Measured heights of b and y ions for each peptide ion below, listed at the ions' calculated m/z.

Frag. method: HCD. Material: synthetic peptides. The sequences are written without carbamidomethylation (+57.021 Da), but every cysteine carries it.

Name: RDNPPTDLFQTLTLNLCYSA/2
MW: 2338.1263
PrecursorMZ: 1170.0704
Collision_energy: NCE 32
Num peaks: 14
386.178 100 b3+
500.181 52 y4+
643.312 65 b11++
750.378 31 b13++
796.358 84 b7+
909.442 60 b8+
920.484 96 b16++
1056.511 64 b9+
1184.569 98 b10+
1285.617 47 b11+
1398.701 30 b12+
1499.749 25 b13+
1612.833 22 b14+
1839.960 21 b16+

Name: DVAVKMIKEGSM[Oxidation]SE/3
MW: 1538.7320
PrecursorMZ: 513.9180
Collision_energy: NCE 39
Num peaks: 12
148.060 100 y1+
215.103 85 b2+
235.092 23 y2+
286.140 68 b3+
385.208 13 b4+
513.303 10 b5+
578.273 4 y10++
644.344 13 b6+
757.428 8 b7+
783.319 5 y7+
896.403 7 y8+
1027.443 4 y9+

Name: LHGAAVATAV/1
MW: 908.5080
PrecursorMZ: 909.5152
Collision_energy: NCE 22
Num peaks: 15
189.123 1 y2+
251.150 6 b2+
308.172 2 b3+
361.208 2 y4+
379.209 11 b4+
450.246 30 b5+
460.277 1 y5+
531.314 6 y6+
549.314 85 b6+
602.351 4 y7+
620.352 76 b7+
659.372 16 y8+
721.399 68 b8+
792.436 100 b9+
796.431 5 y9+

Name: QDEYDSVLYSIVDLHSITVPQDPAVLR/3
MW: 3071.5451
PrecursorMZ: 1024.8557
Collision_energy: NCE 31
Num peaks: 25
175.119 12 y1+
244.093 17 b2+
288.203 3 y2+
373.135 24 b3+
387.271 2 y3+
448.253 6 y8++
555.361 100 y5+
651.226 4 b5+
716.899 9 y13++
773.441 3 y14++
830.954 5 y15++
895.500 88 y8+
937.031 5 y17++
980.547 14 y18++
994.568 12 y9+
1062.078 20 y19++
1095.616 27 y10+
1118.620 23 y20++
1168.155 7 y21++
1208.700 14 y11+
1211.671 10 y22++
1269.184 9 y23++
1295.732 24 y12+
1350.716 11 y24++
1432.791 13 y13+

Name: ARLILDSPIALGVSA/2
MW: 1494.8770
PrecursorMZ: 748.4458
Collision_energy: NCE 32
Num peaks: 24
177.087 90 y2+
228.146 3 b2+
276.155 10 y3+
333.177 8 y4+
385.232 6 b7++
433.758 53 b8++
446.261 10 y5+
454.314 15 b4+
490.300 38 b9++
525.819 73 b10++
567.398 12 b5+
582.361 20 b11++
610.872 34 b12++
660.406 2 b13++
682.425 46 b6+
703.922 2 b14++
727.435 2 y8+
769.457 40 b7+
866.509 4 b8+
979.594 51 b9+
1050.631 100 b10+
1163.715 43 b11+
1220.736 89 b12+
1319.805 16 b13+

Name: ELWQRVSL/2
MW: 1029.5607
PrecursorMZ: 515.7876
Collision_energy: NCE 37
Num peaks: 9
132.102 15 y1+
219.134 19 y2+
243.134 6 b2+
429.213 2 b3+
474.303 35 y4+
602.362 80 y5+
713.373 12 b5+
788.441 100 y6+
901.525 5 y7+